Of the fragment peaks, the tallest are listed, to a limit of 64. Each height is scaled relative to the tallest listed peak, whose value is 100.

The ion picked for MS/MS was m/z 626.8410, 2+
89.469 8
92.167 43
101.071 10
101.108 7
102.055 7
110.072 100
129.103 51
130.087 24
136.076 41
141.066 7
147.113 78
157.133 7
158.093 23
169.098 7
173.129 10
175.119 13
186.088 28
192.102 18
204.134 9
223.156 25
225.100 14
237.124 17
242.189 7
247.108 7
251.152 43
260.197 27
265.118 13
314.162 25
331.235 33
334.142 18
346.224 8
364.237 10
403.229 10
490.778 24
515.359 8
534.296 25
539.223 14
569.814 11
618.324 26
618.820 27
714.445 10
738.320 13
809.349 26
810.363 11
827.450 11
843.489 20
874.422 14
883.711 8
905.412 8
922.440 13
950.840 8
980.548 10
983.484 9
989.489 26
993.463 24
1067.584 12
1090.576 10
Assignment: NASHEQAAIALK, 99%
PTMs: none; Chemical formula: C53H89N17O18; Theoretical neutral mass: 1251.6571 Da; Cleavages seen: 11 of 11; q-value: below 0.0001; Taxon: Mus musculus; Precursor neutral mass: 1251.667 Da; Order taken from the database: none
Ion assignments:
147.113	y1 +K
260.197	y2 +L
331.235	y3 +A
515.359	y5 +AI
714.445	y7 +QA
843.489	y8 +E
980.548	y9 +H
490.778	y9^2
1067.584	y10 +S
534.296	y10^2
569.814	y11^2 +A
186.088	b2 +NA
539.223	b5 +SHE
334.142	b6^2 +Q
738.320	b7 +A
809.349	b8 +A
922.440	b9 +I
993.463	b10 +A
129.103	y1-H2O
130.087	y1-NH3
905.412	b9-NH3
158.093	a2
618.324	precursor-NH3^2
225.100	int SH
101.071	imm Q
101.108	imm K
102.055	imm E
110.072	imm H

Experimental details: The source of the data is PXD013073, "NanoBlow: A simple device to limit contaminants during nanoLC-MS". Material from Mus musculus was analysed. Proteins were proteolysed with trypsin. The spectra come from Q Exactive, and fragmentation was by HCD.